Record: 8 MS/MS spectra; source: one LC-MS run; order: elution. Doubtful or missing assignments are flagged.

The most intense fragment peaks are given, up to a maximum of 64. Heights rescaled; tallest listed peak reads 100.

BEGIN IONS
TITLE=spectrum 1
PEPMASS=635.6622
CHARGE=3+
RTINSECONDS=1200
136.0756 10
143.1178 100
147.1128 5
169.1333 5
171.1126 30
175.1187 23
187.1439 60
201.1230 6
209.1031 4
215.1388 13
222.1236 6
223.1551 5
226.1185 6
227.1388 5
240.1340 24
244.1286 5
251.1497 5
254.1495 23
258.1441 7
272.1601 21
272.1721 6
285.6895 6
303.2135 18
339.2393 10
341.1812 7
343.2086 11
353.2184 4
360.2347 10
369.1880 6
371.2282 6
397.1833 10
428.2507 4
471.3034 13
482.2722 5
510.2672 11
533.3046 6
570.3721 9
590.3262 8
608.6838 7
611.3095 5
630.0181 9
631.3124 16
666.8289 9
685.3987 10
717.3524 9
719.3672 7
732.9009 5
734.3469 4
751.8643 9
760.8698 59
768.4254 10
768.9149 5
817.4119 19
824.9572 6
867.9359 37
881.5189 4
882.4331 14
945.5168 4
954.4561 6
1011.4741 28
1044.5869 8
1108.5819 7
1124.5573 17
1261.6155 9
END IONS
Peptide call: GITISTAHIEYETEK(cam)R
Assignment confidence: 65%
Annotated peaks:
175.1187: y1 +R
360.2347: y2 +K(cam)
590.3262: y4 +TE
719.3672: y5 +E
882.4331: y6 +Y
1011.4741: y7 +E
1124.5573: y8 +I
1261.6155: y9 +H
631.3124: y9^2
666.8289: y10^2 +A
717.3524: y11^2 +T
760.8698: y12^2 +S
817.4119: y13^2 +I
867.9359: y14^2 +T
171.1126: b2 +GI
272.1601: b3 +T
343.2086: y2-17
751.8643: y12-18^2
254.1495: b3-18
143.1178: a2
187.1439: IT-28 internal
201.1230: IS internal
209.1031: AH internal
215.1388: IT internal
223.1551: HI-28 internal
251.1497: HI internal
397.1833: STAH internal
136.0756: imm Y

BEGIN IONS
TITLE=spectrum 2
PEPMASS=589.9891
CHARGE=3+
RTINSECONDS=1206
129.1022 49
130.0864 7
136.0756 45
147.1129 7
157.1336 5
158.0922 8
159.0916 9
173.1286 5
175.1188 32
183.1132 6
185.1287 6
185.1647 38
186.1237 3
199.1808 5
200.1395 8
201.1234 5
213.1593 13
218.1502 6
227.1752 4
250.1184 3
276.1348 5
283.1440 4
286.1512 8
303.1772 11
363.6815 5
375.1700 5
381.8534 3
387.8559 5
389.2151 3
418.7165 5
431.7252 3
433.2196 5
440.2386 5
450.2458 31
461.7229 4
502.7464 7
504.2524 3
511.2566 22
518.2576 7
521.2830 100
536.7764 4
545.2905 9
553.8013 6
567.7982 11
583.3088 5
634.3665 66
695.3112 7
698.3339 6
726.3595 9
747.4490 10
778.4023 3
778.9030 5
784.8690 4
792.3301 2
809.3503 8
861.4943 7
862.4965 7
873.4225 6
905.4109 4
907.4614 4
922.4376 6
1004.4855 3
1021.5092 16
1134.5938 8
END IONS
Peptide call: LVKEHN(deam)NANIIAFGAR
Assignment confidence: 55%
Runners-up: LVKEHNN(deam)ANIIAFGAR (40%)
Annotated peaks for the leading candidate:
175.1188: y1 +R
303.1772: y3 +GA
450.2458: y4 +F
521.2830: y5 +A
634.3665: y6 +I
747.4490: y7 +I
861.4943: y8 +N
778.4023: y14^2
213.1593: b2 +LV
418.7165: b7^2
907.4614: b8 +A
1021.5092: b9 +N
511.2566: b9^2
1134.5938: b10 +I
567.7982: b10^2
158.0922: y1-17
286.1512: y3-17
433.2196: y4-17
504.2524: y5-17
1004.4855: b9-17
502.7464: b9-17^2
185.1647: a2
157.1336: IA-28 internal
185.1287: IA internal
199.1808: II-28 internal
227.1752: II internal
276.1348: AFG internal
389.2151: IAFG internal
862.4965: y8 iso1

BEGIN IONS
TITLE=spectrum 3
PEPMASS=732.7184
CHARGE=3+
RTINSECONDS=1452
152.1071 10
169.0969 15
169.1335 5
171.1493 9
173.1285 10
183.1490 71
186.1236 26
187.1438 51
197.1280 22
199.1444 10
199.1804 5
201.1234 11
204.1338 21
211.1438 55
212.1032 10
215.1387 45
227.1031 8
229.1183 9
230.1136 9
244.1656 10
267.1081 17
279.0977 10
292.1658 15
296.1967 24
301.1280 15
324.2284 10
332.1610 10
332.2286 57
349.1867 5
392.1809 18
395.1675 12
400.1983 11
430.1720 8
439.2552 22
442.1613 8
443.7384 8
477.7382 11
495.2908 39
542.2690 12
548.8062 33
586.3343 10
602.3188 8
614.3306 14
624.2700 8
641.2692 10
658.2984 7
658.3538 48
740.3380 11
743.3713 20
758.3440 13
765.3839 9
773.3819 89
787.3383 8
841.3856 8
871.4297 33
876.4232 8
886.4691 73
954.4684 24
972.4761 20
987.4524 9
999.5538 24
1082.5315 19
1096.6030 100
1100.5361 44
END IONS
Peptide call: LTVYHEQTQPLIDYYKK(cam)
Assignment confidence: 75%
Annotated peaks:
204.1338: y1 +K(cam)
332.2286: y2 +K
495.2908: y3 +Y
658.3538: y4 +Y
773.3819: y5 +D
886.4691: y6 +I
443.7384: y6^2
999.5538: y7 +L
1096.6030: y8 +P
548.8062: y8^2
215.1387: b2 +LT
614.3306: b5 +VYH
743.3713: b6 +E
871.4297: b7 +Q
972.4761: b8 +T
1100.5361: b9 +Q
186.1236: y1-18
197.1280: b2-18
296.1967: b3-18
954.4684: b8-18
477.7382: b8-18^2
1082.5315: b9-18
187.1438: a2
586.3343: a5
173.1285: TV-28 internal
183.1490: PL-28 internal
201.1234: TV internal
211.1438: PL internal
212.1032: QT-18 internal
229.1183: ID internal
230.1136: QT internal
267.1081: HE internal
279.0977: DY internal
292.1658: YK internal
301.1280: YH internal
324.2284: PLI internal
392.1809: IDY internal
395.1675: HEQ internal
400.1983: VYH internal
430.1720: YHE internal
439.2552: PLID internal
442.1613: DYY internal
602.3188: PLIDY internal
765.3839: PLIDYY internal

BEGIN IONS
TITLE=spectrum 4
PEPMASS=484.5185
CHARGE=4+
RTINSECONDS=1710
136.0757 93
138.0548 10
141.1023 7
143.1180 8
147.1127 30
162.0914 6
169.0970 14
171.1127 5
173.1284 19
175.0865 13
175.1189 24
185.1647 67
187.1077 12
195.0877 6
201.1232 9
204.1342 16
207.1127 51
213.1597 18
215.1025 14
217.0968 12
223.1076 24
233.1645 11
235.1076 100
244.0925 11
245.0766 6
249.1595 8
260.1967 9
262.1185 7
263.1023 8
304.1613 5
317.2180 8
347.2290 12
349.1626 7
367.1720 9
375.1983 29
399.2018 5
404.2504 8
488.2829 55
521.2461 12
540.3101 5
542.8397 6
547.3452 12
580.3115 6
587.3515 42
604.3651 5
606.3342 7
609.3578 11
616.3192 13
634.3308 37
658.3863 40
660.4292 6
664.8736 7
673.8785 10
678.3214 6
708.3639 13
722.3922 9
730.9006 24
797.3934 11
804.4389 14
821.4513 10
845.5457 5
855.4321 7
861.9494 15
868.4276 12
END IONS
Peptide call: IVDFNEDEKK(cam)ISLSIK
Assignment confidence: 65%
Annotated peaks:
147.1127: y1 +K
260.1967: y2 +I
347.2290: y3 +S
547.3452: y5 +SL
660.4292: y6 +I
845.5457: y7 +K(cam)
609.3578: y10^2 +DEK
673.8785: y11^2 +E
730.9006: y12^2 +N
804.4389: y13^2 +F
861.9494: y14^2 +D
213.1597: b2 +IV
542.8397: y9-18^2
664.8736: y11-18^2
722.3922: y12-17^2
185.1647: a2

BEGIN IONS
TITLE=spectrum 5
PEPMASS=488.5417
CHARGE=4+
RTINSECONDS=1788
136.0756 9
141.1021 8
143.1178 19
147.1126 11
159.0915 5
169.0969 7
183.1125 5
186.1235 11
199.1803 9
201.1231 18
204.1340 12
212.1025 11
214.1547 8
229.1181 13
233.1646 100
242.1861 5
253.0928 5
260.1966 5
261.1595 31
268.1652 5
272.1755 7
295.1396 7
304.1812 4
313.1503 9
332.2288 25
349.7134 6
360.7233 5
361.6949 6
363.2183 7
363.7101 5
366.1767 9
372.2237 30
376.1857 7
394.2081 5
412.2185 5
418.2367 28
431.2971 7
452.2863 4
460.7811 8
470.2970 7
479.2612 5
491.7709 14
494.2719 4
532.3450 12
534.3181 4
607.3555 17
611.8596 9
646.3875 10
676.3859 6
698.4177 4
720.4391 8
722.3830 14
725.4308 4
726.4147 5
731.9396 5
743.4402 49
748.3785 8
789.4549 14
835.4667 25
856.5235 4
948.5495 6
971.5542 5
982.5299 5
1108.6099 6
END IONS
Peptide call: IFLDLKLHDIPNTVK(cam)K
Assignment confidence: 45%
Runners-up: IFLDLKLHDIPNTVKK(cam) (30%)
Annotated peaks for the leading candidate:
147.1126: y1 +K
332.2288: y2 +K(cam)
431.2971: y3 +V
532.3450: y4 +T
646.3875: y5 +N
743.4402: y6 +P
372.2237: y6^2
856.5235: y7 +I
971.5542: y8 +D
1108.6099: y9 +H
731.9396: y12^2 +LKL
789.4549: y13^2 +D
261.1595: b2 +IF
725.4308: y6-18
726.4147: y6-17
363.2183: y6-18^2
363.7101: y6-17^2
233.1646: a2
183.1125: TV-18 internal
201.1231: TV internal
212.1025: PN internal
229.1181: LD internal
242.1861: LK internal
253.0928: HD internal
295.1396: PNT-18 internal
313.1503: PNT internal
366.1767: LHD internal
376.1857: FLD internal
412.2185: PNTV internal
470.2970: LDLK internal
479.2612: LHDI internal
494.2719: KLHD internal

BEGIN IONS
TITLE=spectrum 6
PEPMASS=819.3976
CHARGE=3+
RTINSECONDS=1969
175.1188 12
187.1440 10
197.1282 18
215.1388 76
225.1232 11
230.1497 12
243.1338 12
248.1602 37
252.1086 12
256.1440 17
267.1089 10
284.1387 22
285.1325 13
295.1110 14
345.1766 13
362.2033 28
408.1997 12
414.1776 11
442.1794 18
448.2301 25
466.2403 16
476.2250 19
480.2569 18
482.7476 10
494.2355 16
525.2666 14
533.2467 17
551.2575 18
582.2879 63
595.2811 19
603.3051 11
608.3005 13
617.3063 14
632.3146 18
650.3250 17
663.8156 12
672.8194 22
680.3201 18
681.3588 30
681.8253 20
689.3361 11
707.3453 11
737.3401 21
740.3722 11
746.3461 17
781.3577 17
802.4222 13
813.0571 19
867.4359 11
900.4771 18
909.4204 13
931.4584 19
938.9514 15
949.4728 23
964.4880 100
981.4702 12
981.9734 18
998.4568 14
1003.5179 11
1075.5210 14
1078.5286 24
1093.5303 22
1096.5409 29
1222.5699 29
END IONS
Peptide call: EIGGHGVGLEFHEEPWVGYNTK as its M+1 isotope
Assignment confidence: 99%
Annotated peaks:
248.1602: y2 +TK
362.2033: y3 +N
525.2666: y4 +Y
582.2879: y5 +G
681.3588: y6 +V
867.4359: y7 +W
964.4880: y8 +P
482.7476: y8^2
1093.5303: y9 +E
1222.5699: y10 +E
680.3201: y11^2 +H
981.4702: y17^2
243.1338: b2 +EI
494.2355: b5 +GGH
551.2575: b6 +G
650.3250: b7 +V
707.3453: b8 +G
949.4728: b10 +LE
1096.5409: b11 +F
617.3063: b12^2 +H
681.8253: b13^2 +E
746.3461: b14^2 +E
230.1497: y2-18
345.1766: y3-17
1075.5210: y9-18
225.1232: b2-18
476.2250: b5-18
533.2467: b6-18
632.3146: b7-18
689.3361: b8-18
802.4222: b9-18
931.4584: b10-18
608.3005: b12-18^2
672.8194: b13-18^2
737.3401: b14-18^2
215.1388: a2
466.2403: a5
813.0571: precursor-18^3
252.1086: GGH internal
256.1440: PW-28 internal
267.1089: HE internal
284.1387: PW internal
285.1325: FH internal
414.1776: EFH internal
981.9734: y17^2 iso1

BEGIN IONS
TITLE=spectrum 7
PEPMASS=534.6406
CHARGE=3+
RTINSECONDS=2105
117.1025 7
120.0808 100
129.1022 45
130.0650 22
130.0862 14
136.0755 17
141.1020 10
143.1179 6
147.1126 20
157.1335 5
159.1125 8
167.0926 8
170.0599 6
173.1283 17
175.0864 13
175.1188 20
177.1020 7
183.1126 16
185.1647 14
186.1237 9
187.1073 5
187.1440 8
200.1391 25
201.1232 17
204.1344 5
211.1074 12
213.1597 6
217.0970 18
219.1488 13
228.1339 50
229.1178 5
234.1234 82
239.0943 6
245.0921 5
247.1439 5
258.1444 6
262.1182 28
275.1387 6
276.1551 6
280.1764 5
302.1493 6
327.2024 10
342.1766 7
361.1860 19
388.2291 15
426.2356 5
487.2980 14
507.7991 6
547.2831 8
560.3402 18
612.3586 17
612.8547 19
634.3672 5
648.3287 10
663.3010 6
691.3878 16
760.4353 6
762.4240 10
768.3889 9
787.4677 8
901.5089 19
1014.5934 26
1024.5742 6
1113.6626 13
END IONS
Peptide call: NFVQVLNNLK(cam)VEK
Assignment confidence: 75%
Annotated peaks:
147.1126: y1 +K
276.1551: y2 +E
560.3402: y4 +K(cam)V
787.4677: y6 +NL
901.5089: y7 +N
1014.5934: y8 +L
507.7991: y8^2
1113.6626: y9 +V
262.1182: b2 +NF
361.1860: b3 +V
129.1022: y1-18
130.0862: y1-17
258.1444: y2-18
612.3586: y10-18^2
612.8547: y10-17^2
245.0921: b2-17
234.1234: a2
185.1647: VL-28 internal
200.1391: VQ-28 internal
201.1232: VE-28 internal
211.1074: VE-18 internal
213.1597: VL internal
219.1488: FV-28 internal
228.1339: VQ internal
229.1178: VE internal
247.1439: FV internal
327.2024: VQV internal
342.1766: LNN internal
120.0808: imm F

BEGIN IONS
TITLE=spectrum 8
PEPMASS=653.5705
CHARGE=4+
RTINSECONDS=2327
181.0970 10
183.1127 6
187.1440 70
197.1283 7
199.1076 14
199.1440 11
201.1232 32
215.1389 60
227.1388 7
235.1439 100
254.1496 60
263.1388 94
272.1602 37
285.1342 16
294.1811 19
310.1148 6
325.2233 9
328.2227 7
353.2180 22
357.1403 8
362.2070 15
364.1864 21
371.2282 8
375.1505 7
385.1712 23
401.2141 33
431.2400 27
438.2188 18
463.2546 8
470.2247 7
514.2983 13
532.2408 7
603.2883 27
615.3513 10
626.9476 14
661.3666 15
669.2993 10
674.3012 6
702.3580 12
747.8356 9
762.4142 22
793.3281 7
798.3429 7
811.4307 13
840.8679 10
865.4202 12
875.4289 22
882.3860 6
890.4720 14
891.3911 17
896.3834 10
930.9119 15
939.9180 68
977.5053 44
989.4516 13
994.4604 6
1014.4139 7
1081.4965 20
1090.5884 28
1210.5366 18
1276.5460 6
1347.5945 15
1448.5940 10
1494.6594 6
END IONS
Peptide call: GITVYVVPTADFHESEYVGDHFK as its M+1 isotope
Assignment confidence: 99%
Annotated peaks:
294.1811: y2 +FK
431.2400: y3 +H
603.2883: y5 +GD
702.3580: y6 +V
865.4202: y7 +Y
994.4604: y8 +E
1081.4965: y9 +S
1210.5366: y10 +E
1347.5945: y11 +H
674.3012: y11^2
1494.6594: y12 +F
747.8356: y12^2
840.8679: y14^2 +AD
891.3911: y15^2 +T
939.9180: y16^2 +P
626.9476: y16^3
989.4516: y17^2 +V
272.1602: b3 +GIT
371.2282: b4 +V
532.2408: y9-18^2
882.3860: y15-18^2
930.9119: y16-18^2
254.1496: b3-18
353.2180: b4-18
615.3513: b6-18
310.1148: GDH internal
362.2070: VYV internal
364.1864: TVY internal
385.1712: PTAD internal
463.2546: TVYV internal
669.2993: PTADFH internal

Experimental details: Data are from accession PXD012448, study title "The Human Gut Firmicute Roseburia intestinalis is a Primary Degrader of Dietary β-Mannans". The analysed material came from Roseburia intestinalis L1-82. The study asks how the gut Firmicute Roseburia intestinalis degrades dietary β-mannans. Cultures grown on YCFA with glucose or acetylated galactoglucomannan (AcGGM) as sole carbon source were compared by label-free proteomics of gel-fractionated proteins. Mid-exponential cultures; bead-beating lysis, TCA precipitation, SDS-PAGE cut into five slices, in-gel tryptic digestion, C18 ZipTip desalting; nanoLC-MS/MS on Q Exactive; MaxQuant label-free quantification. Conditions of this sample: strain: L1-82; genome: PRJNA30005; medium: YCFA with 0.5% glucose; time: mid-exponential phase. For digestion, trypsin was used. Instrument and fragmentation method: Q Exactive, HCD.